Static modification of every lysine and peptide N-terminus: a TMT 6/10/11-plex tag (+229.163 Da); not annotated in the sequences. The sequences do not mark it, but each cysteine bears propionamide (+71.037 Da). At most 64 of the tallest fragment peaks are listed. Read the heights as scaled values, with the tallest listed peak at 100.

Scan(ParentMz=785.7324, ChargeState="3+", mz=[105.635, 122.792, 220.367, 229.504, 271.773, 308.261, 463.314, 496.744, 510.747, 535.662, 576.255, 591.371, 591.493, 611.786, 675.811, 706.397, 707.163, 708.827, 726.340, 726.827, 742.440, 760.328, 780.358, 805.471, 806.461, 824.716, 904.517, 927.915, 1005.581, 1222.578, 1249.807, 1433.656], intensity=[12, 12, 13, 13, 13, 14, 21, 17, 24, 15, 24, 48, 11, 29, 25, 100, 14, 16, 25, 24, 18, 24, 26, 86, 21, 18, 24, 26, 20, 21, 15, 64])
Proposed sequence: HGGTYTCMAQTVVDGASK
Match confidence: 0.99
Theoretical neutral mass: 2354.1764 Da | Error: -0.5 ppm | Matched intensity: 61% | Protein's organism: Mus musculus | Neutral mass: 2354.175 Da | Stretches of unproven order: H1-C7, G15-A16, S17-K18
Fragment annotation:
- y2, 463.314
- b7^2, 510.747
- b8^2, 576.255
- y4, 591.371
- b9^2, 611.786
- b10^2, 675.811
- y5, 706.397
- b11^2, 726.340
- y6, 805.471
- y7, 904.517
- y8, 1005.581
- b9, 1222.578
- b11-18, 1433.656

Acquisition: Sample origin: Mus musculus. Experimental condition: material: brain myelin; mixed conditions: wild type and FA2H knockout at 6, 13 and 17 months. Digest: trypsin. The instrument used was LTQ Orbitrap Velos. Fragment peaks have been charge-reduced to 1+ wherever their charge could be determined.